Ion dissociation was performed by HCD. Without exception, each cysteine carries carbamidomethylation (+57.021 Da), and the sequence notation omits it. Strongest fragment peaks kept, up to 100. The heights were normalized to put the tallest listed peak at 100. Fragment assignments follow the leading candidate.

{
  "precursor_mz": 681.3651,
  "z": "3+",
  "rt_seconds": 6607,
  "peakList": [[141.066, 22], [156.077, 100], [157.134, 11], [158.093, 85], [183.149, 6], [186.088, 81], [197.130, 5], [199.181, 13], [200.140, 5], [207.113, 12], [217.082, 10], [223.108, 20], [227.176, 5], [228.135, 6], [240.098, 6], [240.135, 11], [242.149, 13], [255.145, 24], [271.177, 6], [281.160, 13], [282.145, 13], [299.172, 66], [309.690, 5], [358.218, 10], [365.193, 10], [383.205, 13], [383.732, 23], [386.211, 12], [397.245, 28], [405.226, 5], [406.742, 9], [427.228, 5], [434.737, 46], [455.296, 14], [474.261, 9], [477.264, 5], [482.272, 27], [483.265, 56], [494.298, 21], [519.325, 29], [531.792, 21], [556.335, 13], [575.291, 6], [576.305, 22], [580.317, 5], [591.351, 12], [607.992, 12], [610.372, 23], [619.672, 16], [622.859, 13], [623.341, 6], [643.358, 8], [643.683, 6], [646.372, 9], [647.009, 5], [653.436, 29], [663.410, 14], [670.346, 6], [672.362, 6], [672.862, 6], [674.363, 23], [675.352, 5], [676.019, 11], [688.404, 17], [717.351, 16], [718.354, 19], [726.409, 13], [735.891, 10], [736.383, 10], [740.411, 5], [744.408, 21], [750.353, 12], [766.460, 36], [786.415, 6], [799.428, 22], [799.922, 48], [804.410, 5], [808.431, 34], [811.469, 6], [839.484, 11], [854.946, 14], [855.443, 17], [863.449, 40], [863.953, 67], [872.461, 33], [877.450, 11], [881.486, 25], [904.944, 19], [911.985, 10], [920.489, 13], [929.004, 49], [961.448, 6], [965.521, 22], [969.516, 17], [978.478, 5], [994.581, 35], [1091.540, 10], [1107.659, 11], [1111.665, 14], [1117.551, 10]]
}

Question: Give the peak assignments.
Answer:
156.077 y_1
255.145 y_2
383.205 y_3
482.272 y_4
610.372 y_5
766.460 y_7
383.732 y_7++
881.486 y_8
994.581 y_9
1107.659 y_10
622.859 y_11++
744.408 y_13++
808.431 y_14++
872.461 y_15++
929.004 y_16++
619.672 y_16+++
186.088 b_2
299.172 b_3
427.228 b_4
365.193 y_3-H2O
735.891 y_13-NH3++
799.428 y_14-H2O++
799.922 y_14-NH3++
863.449 y_15-H2O++
863.953 y_15-NH3++
920.489 y_16-NH3++
281.160 b_3-H2O
282.145 b_3-NH3
158.093 a_2
271.177 a_3
199.181 II-CO internal
200.140 VQ-CO internal
227.176 II internal
228.135 VQ internal
242.149 LQ internal
455.296 VKVQ internal

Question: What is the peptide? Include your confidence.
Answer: NALQQENHIIDGVKVQVH
How sure: 0.99
Other candidates: n/a